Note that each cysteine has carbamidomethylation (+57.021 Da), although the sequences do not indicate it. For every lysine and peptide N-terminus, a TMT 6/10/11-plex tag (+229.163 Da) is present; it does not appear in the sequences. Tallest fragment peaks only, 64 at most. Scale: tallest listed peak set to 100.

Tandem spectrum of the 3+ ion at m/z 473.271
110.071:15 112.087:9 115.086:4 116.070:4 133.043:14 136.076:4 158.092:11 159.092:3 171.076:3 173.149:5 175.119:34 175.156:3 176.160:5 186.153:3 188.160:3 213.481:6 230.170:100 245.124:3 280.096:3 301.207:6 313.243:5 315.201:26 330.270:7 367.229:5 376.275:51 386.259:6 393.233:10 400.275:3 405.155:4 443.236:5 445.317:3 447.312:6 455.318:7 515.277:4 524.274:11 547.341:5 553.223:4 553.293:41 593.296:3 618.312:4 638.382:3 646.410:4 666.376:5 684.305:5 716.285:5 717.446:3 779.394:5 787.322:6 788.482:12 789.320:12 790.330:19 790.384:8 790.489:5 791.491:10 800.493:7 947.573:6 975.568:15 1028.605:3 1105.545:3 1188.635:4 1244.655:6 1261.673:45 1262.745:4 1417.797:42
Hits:
* CVEKPGNR, probability 0.90
Elemental formula: C54[13C]8H106N16[15N]2O17S | Intensity explained: 36% | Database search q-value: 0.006 | Taxon: Homo sapiens
Peak annotations:
y1+	175.119
y4+	443.236
y5+	800.493
y7+	1028.605
b3+	618.312
b4+	975.568
y1-NH3+	158.092
a4+	947.573
parent+	1417.797
Imm-R-NH3	112.087
Imm-C(cam)	133.043
whole tag	230.170

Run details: The sample derives from Homo sapiens. Sample conditions: material: esophageal biopsy; multiplexed: Barrett's esophagus, paired adjacent normal and non-Barrett's control biopsies. Digest: trypsin. Recorded on Q Exactive HF-X. These are deconvoluted peaks, so an ion of higher charge, the precursor included, can appear at its 1+ m/z.